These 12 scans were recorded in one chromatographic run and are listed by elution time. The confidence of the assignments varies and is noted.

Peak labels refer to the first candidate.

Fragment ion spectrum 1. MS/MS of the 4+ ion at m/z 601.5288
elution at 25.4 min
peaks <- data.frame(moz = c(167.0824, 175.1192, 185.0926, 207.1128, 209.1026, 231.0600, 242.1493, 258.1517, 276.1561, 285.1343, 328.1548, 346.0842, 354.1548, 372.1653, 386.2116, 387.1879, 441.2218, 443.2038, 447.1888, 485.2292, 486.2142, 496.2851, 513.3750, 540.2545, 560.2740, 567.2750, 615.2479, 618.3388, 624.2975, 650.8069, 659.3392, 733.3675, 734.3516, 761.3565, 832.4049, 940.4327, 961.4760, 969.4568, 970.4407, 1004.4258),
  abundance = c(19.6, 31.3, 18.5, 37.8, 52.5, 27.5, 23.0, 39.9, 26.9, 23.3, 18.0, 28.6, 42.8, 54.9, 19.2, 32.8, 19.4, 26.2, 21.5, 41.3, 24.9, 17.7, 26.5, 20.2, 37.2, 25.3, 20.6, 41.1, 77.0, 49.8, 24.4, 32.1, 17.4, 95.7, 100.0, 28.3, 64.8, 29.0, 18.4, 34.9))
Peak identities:
* 276.1561 = y2 +EK
* 567.2750 = y4 +YQ
* 624.2975 = y5 +G
* 761.3565 = y6 +H
* 832.4049 = y7 +A
* 969.4568 = y8 +H
* 485.2292 = y8²⁺
* 650.8069 = y11²⁺ +PSF
* 447.1888 = b3 +(ac)-KM(ox)E
* 560.2740 = b4 +I
* 659.3392 = b5 +V
* 1004.4258 = b8 +DDD
* 387.1879 = y3-NH3
* 970.4407 = y17-NH3²⁺
* 167.0824 = internal-PS-H2O
* 185.0926 = internal-PS
* 209.1026 = internal-HA
* 231.0600 = internal-DD
* 285.1343 = internal-FH
* 354.1548 = internal-SFH-H2O
* 372.1653 = internal-SFH
* 443.2038 = internal-SFHA
* 540.2545 = internal-PSFHA
Proposed sequence: (ac)-KM(ox)EIVDDDVPSFHAHGYQEK (0.85)
Modifications: acetylation on the N-terminus and oxidation on M2 | Molecular formula: C105H155N27O36S

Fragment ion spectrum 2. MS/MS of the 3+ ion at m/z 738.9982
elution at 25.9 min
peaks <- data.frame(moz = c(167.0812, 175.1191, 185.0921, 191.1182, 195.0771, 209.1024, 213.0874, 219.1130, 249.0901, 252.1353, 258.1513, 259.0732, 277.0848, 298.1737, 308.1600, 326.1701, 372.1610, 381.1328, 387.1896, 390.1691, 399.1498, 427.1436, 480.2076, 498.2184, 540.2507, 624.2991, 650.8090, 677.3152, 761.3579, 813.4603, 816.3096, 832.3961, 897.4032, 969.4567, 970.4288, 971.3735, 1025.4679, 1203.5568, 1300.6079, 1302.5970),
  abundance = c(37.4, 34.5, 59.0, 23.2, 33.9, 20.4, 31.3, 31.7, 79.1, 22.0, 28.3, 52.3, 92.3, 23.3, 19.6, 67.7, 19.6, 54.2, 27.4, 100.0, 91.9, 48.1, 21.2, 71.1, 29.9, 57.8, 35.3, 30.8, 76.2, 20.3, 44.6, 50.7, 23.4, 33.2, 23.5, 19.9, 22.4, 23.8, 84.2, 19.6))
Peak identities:
* 624.2991 = y5
* 761.3579 = y6 +H
* 832.3961 = y7 +A
* 969.4567 = y8 +H
* 1203.5568 = y10 +SF
* 1300.6079 = y11 +P
* 650.8090 = y11²⁺
* 277.0848 = b2 +M(ox)E
* 390.1691 = b3 +I
* 816.3096 = b7
* 387.1896 = y3-NH3
* 1025.4679 = y18-H2O²⁺
* 213.0874 = b2-CH4SO
* 259.0732 = b2-H2O
* 326.1701 = b3-CH4SO
* 372.1610 = b3-H2O
* 249.0901 = a2
* 167.0812 = internal-PS-H2O
* 185.0921 = internal-PS
* 209.1024 = internal-HA
* 427.1436 = internal-VD(-h2o)DD
* 677.3152 = internal-PSFHAH
Proposed sequence: M(ox)EIVD(-h2o)DDVPSFHAHGYQEK (0.30); else M(ox)EIVDD(-h2o)DVPSFHAHGYQEK (0.30); else M(ox)EIVDDD(-h2o)VPSFHAHGYQEK (0.30)
Positional isomers that this scan does not fully resolve.

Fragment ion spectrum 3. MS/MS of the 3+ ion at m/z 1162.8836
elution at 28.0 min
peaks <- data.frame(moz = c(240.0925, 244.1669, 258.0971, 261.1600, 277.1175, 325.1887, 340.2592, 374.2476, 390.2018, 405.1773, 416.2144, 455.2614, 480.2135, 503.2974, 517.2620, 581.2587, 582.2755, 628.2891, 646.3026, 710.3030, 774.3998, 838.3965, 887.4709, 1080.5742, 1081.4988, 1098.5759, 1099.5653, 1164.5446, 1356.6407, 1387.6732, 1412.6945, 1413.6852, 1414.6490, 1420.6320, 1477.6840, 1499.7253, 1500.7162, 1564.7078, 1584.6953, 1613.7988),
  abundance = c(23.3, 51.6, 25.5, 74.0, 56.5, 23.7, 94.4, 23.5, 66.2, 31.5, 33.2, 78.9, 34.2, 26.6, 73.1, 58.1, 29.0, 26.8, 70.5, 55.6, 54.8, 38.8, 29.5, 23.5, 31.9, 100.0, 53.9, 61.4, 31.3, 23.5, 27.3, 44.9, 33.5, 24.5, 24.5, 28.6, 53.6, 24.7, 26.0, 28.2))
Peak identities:
* 480.2135 = y4
* 581.2587 = y5 +T
* 710.3030 = y6 +E
* 838.3965 = y7 +K
* 582.2755 = y10²⁺ +PN(deam)L
* 1420.6320 = y12 +PC(cam)
* 1477.6840 = y13 +G
* 1564.7078 = y14 +S
* 340.2592 = b3 +III
* 405.1773 = y3-H2O
* 416.2144 = y4-CH4SO
* 517.2620 = y5-CH4SO
* 646.3026 = y6-CH4SO
* 774.3998 = y7-CH4SO
* 1099.5653 = y10-CH4SO
* 1356.6407 = y12-CH4SO
* 390.2018 = internal-IFE
Proposed sequence: IIIFEQENFQGHSHELSGPC(cam)PN(deam)LKETGM(ox)EK (0.75)

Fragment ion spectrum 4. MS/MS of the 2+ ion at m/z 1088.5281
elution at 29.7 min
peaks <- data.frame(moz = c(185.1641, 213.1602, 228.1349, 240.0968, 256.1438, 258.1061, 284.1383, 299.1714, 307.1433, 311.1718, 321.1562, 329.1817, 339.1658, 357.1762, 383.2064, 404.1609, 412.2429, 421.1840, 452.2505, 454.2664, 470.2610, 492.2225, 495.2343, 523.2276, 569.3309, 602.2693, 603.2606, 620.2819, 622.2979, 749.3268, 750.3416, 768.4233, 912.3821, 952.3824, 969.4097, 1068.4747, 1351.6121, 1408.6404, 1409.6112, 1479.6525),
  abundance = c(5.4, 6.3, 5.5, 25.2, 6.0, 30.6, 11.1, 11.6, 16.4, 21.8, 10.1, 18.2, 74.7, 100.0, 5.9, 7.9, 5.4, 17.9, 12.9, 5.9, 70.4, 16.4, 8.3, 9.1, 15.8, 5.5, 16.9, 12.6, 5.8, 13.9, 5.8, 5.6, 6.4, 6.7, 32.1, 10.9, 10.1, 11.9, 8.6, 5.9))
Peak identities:
* 307.1433 = y2 +C(cam)K
* 421.1840 = y3 +N
* 492.2225 = y4 +A
* 620.2819 = y5 +Q
* 749.3268 = y6 +E
* 912.3821 = y7 +Y
* 969.4097 = y8 +G
* 1068.4747 = y9 +V
* 1351.6121 = y11 +PW
* 1408.6404 = y12 +G
* 1479.6525 = y13 +A
* 258.1061 = b3 +(ac)-AGS
* 357.1762 = b4 +V
* 470.2610 = b5 +L
* 569.3309 = b6 +V
* 768.4233 = b8 +QA
* 404.1609 = y3-NH3
* 603.2606 = y5-NH3
* 952.3824 = y8-NH3
* 240.0968 = b3-H2O
* 339.1658 = b4-H2O
* 452.2505 = b5-H2O
* 329.1817 = a4
* 185.1641 = internal-VL-CO
* 213.1602 = internal-VL
* 228.1349 = internal-VQ
* 256.1438 = internal-PW-CO
* 284.1383 = internal-PW
* 299.1714 = internal-VQA
* 383.2064 = internal-PWV
Proposed sequence: (ac)-AGSVLVQAGPWVGYEQANC(cam)K (0.90)
Modifications: acetylation on the N-terminus and carbamidomethylation on C19 | Molecular formula: C96H146N26O30S

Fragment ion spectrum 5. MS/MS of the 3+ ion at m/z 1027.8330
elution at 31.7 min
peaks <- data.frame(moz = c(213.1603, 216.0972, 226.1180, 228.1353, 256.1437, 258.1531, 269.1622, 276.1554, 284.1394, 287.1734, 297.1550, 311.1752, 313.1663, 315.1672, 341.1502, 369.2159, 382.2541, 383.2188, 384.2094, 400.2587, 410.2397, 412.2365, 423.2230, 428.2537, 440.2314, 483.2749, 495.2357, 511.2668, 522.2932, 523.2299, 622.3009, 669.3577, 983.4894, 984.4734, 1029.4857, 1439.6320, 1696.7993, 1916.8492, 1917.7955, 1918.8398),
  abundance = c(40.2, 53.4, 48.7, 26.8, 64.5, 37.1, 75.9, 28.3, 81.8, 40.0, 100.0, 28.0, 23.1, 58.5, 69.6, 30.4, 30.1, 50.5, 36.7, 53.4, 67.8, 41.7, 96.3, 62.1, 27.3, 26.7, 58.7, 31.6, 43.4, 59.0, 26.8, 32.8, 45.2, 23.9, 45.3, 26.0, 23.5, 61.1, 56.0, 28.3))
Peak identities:
* 276.1554 = y2 +EK
* 423.2230 = y3 +F
* 522.2932 = y4 +V
* 669.3577 = y5 +F
* 983.4894 = y8 +GEQ
* 1916.8492 = y16
* 216.0972 = b3 +AGS
* 315.1672 = b4 +V
* 428.2537 = b5 +L
* 297.1550 = b4-H2O
* 410.2397 = b5-H2O
* 287.1734 = a4
* 400.2587 = a5
* 226.1180 = internal-AGP
* 440.2314 = internal-GPWV
Proposed sequence: AGSVLVQAGPWVGYEQAN(-nh3)C(cam)KGEQFVFEK (0.25); else AGSVLVQAGPWVGYEQ(-nh3)ANC(cam)KGEQFVFEK (0.10)
Positional isomers that this scan does not fully resolve.

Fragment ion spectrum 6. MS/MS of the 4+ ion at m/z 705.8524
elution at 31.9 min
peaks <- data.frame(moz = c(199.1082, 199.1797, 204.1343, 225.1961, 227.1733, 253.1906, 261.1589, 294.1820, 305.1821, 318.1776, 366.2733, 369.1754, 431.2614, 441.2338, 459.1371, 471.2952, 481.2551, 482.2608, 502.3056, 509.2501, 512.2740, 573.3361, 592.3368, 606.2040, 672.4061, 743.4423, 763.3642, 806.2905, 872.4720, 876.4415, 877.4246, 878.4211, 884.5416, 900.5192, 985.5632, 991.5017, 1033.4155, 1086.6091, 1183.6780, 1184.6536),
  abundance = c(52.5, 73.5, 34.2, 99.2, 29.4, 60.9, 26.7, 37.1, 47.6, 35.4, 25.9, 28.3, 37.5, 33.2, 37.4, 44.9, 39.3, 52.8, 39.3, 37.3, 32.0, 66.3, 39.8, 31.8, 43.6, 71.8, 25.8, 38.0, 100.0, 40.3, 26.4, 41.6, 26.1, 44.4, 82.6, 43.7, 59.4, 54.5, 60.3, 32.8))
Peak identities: none made
Proposed sequence: unidentified

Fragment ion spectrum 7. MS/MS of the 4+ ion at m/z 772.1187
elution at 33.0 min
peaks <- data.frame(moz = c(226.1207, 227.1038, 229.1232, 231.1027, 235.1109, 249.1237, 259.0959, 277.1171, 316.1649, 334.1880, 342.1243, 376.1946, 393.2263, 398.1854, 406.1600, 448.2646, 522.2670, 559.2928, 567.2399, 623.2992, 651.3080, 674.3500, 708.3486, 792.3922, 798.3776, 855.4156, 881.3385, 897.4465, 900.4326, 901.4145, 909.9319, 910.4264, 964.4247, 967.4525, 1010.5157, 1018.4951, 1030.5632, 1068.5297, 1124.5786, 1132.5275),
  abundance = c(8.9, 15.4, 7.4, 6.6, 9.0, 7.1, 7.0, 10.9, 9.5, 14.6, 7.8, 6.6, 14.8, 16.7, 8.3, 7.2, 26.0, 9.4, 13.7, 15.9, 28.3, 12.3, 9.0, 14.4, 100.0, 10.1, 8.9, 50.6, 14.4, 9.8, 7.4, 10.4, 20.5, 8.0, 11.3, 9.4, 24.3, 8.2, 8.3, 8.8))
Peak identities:
* 393.2263 = y3 +FAR
* 522.2670 = y4 +E
* 651.3080 = y5 +E
* 798.3776 = y6 +F
* 897.4465 = y7 +V
* 1010.5157 = y8 +L
* 1124.5786 = y9 +N
* 398.1854 = b3 +LM(ox)H
* 623.2992 = b5 +PQ
* 964.4247 = b8 +PED
* 1132.5275 = b10 +PA
* 909.9319 = b16²⁺
* 855.4156 = b22³⁺
* 376.1946 = y3-NH3
* 334.1880 = b3-CH4SO
* 901.4145 = b16-NH3²⁺
* 226.1207 = internal-PQ
* 227.1038 = internal-PE
* 249.1237 = internal-FE-CO
* 259.0959 = internal-DE(me)
* 277.1171 = internal-FE
* 406.1600 = internal-FEE
* 567.2399 = internal-PQPED
* 910.4264 = b16²⁺ M+1
Proposed sequence: LM(ox)HPQPEDPAKESVQDE(me)NLVFEEFAR (0.30); else LM(ox)HPQPEDPAKE(me)SVQDENLVFEEFAR (0.10)
Positional isomers that this scan does not fully resolve.

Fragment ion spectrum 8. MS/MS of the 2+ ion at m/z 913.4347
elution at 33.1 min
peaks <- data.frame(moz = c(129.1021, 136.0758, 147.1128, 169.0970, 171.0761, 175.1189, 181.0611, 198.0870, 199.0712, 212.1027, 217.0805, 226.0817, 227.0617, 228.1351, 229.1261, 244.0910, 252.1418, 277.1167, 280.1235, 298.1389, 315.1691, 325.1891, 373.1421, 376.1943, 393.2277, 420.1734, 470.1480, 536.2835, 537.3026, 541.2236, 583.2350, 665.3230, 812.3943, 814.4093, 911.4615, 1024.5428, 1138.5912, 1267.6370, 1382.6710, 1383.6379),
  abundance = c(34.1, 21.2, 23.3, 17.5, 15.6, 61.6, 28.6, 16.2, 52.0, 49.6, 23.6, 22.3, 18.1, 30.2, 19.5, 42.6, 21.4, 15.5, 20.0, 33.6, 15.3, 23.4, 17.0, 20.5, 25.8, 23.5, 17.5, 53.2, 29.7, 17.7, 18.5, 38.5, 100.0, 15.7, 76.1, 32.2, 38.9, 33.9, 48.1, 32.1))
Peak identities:
* 175.1189 = y1 +R
* 393.2277 = y3 +FA
* 536.2835 = y4 +E(me)
* 665.3230 = y5 +E
* 812.3943 = y6 +F
* 911.4615 = y7 +V
* 1024.5428 = y8 +L
* 1138.5912 = y9 +N
* 1267.6370 = y10 +E
* 1382.6710 = y11 +D
* 217.0805 = b2 +ES
* 229.1261 = y2-NH3
* 376.1943 = y3-NH3
* 199.0712 = b2-H2O
* 298.1389 = b3-H2O
* 541.2236 = b5-H2O
* 228.1351 = internal-VQ
* 244.0910 = internal-QD
* 277.1167 = internal-FE
* 315.1691 = internal-SVQ
* 420.1734 = internal-FEE(me)
Proposed sequence: ESVQDENLVFEE(me)FAR (0.85)
Modifications: methylation on E12 | Molecular formula: C80H120N20O29

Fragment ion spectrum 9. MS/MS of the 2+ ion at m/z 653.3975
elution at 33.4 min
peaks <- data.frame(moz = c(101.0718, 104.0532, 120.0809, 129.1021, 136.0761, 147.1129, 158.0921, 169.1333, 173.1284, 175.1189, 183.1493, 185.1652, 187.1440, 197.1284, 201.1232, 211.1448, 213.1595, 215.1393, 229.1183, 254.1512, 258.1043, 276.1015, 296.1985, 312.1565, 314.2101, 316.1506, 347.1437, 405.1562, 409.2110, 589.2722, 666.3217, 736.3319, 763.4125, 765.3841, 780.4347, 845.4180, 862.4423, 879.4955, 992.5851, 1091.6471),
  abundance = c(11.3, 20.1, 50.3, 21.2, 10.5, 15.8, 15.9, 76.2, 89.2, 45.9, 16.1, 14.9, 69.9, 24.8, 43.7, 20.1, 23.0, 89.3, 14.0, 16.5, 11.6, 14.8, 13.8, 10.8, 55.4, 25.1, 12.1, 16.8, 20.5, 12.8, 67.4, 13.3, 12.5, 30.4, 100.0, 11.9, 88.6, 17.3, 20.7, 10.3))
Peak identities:
* 175.1189 = y1 +R
* 780.4347 = y7
* 879.4955 = y8 +V
* 992.5851 = y9 +L
* 1091.6471 = y10 +V
* 215.1393 = b2 +TL
* 314.2101 = b3 +V
* 158.0921 = y1-NH3
* 763.4125 = y7-NH3
* 197.1284 = b2-H2O
* 296.1985 = b3-H2O
* 187.1440 = a2
Proposed sequence: TLVLVPLLAN(-nh3)NR (0.20); else TLVLVPLLANN(-nh3)R (0.20)
Positional isomers that this scan does not fully resolve.

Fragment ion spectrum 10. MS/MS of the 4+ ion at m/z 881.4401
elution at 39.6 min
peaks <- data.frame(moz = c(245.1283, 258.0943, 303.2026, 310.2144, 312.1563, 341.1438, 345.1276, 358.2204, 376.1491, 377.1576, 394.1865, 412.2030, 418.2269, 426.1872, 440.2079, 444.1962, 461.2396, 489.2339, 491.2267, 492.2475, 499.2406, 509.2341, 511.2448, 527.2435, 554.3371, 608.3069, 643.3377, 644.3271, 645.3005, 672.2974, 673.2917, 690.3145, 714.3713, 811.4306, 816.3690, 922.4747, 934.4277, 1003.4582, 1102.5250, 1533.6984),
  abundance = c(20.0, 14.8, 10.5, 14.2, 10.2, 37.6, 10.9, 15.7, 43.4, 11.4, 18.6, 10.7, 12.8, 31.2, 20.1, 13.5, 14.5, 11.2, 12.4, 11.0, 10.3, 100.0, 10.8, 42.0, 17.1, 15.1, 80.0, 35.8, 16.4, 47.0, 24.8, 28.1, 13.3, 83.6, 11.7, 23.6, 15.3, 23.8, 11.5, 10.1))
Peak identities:
* 303.2026 = y3 +VGK
* 418.2269 = y4 +D
* 643.3377 = y6 +PQ
* 714.3713 = y7 +A
* 811.4306 = y8 +P
* 312.1563 = b3 +(+26)-LGD
* 527.2435 = b5 +NT
* 690.3145 = b6 +Y
* 934.4277 = b8 +PF
* 922.4747 = y9-NH3
* 461.2396 = y9-H2O²⁺
* 509.2341 = b5-H2O
* 672.2974 = b6-H2O
* 673.2917 = b6-NH3
* 245.1283 = internal-PF
* 341.1438 = internal-PQD
* 376.1491 = internal-PDY
* 489.2339 = internal-PDYL
Proposed sequence: (+26)-LGDNTYPFLLTFPDYLPC(cam)SVMLQPAPQDVGK (0.40)

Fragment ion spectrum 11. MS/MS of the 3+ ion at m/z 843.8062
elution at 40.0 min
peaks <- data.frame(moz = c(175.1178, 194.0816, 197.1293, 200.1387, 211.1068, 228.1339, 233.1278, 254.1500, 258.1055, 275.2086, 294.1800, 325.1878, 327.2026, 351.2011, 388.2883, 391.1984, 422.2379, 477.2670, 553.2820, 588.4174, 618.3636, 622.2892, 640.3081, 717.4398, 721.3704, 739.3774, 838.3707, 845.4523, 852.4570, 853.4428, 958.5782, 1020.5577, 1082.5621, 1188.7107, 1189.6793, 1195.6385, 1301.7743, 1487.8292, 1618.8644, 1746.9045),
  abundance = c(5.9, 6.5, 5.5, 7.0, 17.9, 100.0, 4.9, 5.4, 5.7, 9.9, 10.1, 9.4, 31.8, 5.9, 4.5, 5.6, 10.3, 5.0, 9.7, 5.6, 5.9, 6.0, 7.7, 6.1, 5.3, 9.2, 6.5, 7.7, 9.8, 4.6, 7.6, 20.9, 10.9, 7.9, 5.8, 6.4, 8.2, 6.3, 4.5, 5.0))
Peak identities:
* 275.2086 = y2 +KK
* 388.2883 = y3 +L
* 588.4174 = y5 +SL
* 717.4398 = y6 +E
* 958.5782 = y8 +LQ
* 1301.7743 = y11 +LTQ(deam)
* 1020.5577 = y19²⁺
* 228.1339 = b2 +VQ
* 327.2026 = b3 +V
* 211.1068 = b2-NH3
* 200.1387 = a2
* 197.1293 = internal-PV
* 254.1500 = internal-PVG
* 294.1800 = internal-PPV
* 325.1878 = internal-PVGA
* 351.2011 = internal-PPVG
* 391.1984 = internal-QVY
* 422.2379 = internal-PPVGA
* 553.2820 = internal-PPVGAM
Proposed sequence: VQVYPPVGAMSVLTQ(deam)LQESLLKK (0.70); else VQVYPPVGAMSVLTQLQ(deam)ESLLKK (0.15)
Positional isomers that this scan does not fully resolve.

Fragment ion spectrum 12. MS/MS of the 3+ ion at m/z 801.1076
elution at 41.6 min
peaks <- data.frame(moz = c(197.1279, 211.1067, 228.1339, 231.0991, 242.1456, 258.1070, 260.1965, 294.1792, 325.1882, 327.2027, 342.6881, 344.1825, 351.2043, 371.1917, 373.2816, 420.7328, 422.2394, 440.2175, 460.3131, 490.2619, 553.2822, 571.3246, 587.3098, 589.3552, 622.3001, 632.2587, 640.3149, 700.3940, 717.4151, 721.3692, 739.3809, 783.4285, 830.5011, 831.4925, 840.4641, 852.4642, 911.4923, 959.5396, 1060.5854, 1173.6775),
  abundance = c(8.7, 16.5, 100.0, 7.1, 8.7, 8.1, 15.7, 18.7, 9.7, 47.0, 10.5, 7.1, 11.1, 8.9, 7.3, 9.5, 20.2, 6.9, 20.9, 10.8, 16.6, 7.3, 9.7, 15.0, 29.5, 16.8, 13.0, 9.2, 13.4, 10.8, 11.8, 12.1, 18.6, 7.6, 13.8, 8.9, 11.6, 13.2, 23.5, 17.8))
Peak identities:
* 260.1965 = y2 +LK
* 373.2816 = y3 +L
* 460.3131 = y4 +S
* 589.3552 = y5 +E
* 717.4151 = y6 +Q
* 830.5011 = y7 +L
* 959.5396 = y8 +Q(deam)
* 1060.5854 = y9 +T
* 1173.6775 = y10 +L
* 228.1339 = b2 +VQ
* 327.2027 = b3 +V
* 490.2619 = b4 +Y
* 587.3098 = b5 +P
* 783.4285 = b7 +PV
* 840.4641 = b8 +G
* 911.4923 = b9 +A
* 700.3940 = y6-NH3
* 211.1067 = b2-NH3
* 197.1279 = internal-PV
* 231.0991 = internal-TQ(deam)
* 258.1070 = internal-QE
* 294.1792 = internal-PPV
* 325.1882 = internal-PVGA
* 344.1825 = internal-LTQ(deam)
* 351.2043 = internal-PPVG
* 371.1917 = internal-Q(deam)LQ
* 422.2394 = internal-PPVGA
* 553.2822 = internal-PPVGAM
Proposed sequence: VQVYPPVGAMSVLTQ(deam)LQESLLK (0.98)
Modifications: deamidation on Q15 | Molecular formula: C109H181N25O33S

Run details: Source species: Mus musculus. Conditions of this sample: strain: C57BL/6J; material: retina; extract: global proteome (no glycan enrichment). Enzyme used for proteolysis: trypsin. Instrument and fragmentation method: LTQ Orbitrap Velos, HCD.